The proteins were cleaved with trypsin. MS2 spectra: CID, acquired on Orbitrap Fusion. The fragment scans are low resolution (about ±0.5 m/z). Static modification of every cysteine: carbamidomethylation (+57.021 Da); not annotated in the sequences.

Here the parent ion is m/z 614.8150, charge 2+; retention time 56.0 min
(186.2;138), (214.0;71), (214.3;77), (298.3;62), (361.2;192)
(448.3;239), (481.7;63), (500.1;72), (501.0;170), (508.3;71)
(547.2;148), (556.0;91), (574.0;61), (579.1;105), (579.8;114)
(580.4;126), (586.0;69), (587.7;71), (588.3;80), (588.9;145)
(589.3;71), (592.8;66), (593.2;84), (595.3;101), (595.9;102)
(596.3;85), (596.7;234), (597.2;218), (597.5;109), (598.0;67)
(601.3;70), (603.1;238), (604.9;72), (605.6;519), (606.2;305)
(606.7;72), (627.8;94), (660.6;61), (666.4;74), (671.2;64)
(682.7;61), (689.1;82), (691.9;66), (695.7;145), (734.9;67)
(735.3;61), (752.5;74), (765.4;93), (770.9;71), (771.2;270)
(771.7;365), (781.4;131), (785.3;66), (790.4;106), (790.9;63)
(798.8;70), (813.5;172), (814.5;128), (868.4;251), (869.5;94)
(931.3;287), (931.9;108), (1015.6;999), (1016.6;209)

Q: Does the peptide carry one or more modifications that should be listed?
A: No, nothing to report.

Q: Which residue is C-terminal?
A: Lysine, i.e. K.

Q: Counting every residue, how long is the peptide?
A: The peptide is 11 residues long.

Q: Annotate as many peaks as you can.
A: a2 (186.2); b2 (214.3); b3 or y3 (361.2); b4 (448.3); y9^2 (508.3); y5 (547.2); p-H2O^2 (605.6); y7 (781.4); y8 or b8 (868.4); y9 (1015.6); y9 iso1 (1016.6)

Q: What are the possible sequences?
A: NVFSSFGEITK
Confidence: 98%

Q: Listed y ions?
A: y5, y7 and y9.

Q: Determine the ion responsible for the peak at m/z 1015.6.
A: The signal at m/z 1015.6 is annotated y9: the last 9 residues (FSSFGEITK), charge 1+.

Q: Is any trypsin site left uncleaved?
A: Missed cleavages: none.

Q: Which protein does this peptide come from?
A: RNA recognition motif (RRM)-containing protein (ATSPEN2, F4JRD9), residues 170 to 180; number of other genes with the same peptide: 5.